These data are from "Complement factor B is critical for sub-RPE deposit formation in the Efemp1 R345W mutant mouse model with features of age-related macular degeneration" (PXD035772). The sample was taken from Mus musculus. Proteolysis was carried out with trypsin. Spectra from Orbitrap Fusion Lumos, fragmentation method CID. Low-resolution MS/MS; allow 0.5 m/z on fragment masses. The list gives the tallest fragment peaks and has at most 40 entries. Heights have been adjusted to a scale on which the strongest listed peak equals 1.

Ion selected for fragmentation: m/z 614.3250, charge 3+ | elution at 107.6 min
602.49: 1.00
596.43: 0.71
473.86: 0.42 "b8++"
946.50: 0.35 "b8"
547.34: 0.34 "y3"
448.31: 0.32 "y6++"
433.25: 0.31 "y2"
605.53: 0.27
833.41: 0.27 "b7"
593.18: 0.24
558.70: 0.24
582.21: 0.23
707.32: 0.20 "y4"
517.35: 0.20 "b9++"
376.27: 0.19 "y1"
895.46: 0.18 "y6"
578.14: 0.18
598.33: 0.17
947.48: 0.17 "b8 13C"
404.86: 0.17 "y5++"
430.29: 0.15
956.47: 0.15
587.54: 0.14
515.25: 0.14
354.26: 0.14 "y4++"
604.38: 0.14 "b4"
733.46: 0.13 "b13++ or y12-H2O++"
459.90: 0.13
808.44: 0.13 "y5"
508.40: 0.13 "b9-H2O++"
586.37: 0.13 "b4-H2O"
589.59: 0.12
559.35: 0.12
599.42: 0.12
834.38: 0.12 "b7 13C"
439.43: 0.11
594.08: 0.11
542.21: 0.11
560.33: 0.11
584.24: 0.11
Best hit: (+229.16)-AGFVGDGISTC(+57.02)NGK(+229.16)
P(correct): 0.99
Chemical formula: C73[13C]8H131N19[15N]2O25S; Calculated monoisotopic mass: 1839.9555 Da; Precursor mass error: -1.3 ppm; Bonds covered: 8 of 13; Protein: Stabilin-1 (Stab1, Q8R4Y4)